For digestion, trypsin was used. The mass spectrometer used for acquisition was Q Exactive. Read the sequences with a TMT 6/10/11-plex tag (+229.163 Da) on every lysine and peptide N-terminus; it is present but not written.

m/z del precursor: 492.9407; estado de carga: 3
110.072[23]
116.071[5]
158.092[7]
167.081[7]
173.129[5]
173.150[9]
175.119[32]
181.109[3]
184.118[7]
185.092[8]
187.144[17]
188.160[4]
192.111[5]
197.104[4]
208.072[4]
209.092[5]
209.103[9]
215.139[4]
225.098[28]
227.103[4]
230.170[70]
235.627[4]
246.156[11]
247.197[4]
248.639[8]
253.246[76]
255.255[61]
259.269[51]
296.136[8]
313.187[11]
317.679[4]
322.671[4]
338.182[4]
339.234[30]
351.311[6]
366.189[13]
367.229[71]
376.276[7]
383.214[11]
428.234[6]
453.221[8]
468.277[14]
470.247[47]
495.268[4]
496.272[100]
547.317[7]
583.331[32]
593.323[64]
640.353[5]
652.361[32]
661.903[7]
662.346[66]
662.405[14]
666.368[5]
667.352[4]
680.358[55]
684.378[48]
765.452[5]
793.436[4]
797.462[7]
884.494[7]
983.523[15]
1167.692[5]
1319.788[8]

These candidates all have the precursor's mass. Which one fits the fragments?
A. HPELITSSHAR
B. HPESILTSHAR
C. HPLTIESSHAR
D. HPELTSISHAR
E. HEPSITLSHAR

It's E: HEPSITLSHAR.

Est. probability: 0.99
Peak identities: [(496.272, "b(2)"), (367.229, "b(1)"), (230.170, "intact tag"), (662.346, "b(4)-H2O"), (593.323, "b(3)"), (680.358, "b(4)"), (684.378, "y(6)"), (470.247, "y(4)"), (583.331, "y(5)"), (652.361, "a(4)"), (175.119, "y(1)"), (339.234, "a(1)"), (225.098, "int. SH"), (110.072, "Imm-H"), (187.144, "int. IT-CO"), (468.277, "a(2)"), (366.189, "y(3)-NH3"), (383.214, "y(3)"), (246.156, "y(2)"), (209.103, "int. HA"), (248.639, "b(2)²⁺"), (185.092, "int. PS"), (453.221, "y(4)-NH3"), (296.136, "int. SHA"), (797.462, "y(7)"), (884.494, "y(8)"), (167.081, "int. PS-H2O"), (184.118, "b(1)²⁺"), (158.092, "y(1)-NH3"), (209.092, "int. EP-H2O"), (192.111, "y(3)²⁺"), (666.368, "y(6)-H2O"), (667.352, "y(6)-NH3"), (197.104, "int. SH-CO"), (215.139, "int. IT"), (338.182, "int. LSH"), (227.103, "int. EP"), (235.627, "y(4)²⁺"), (793.436, "b(5)"), (181.109, "int. HA-CO")]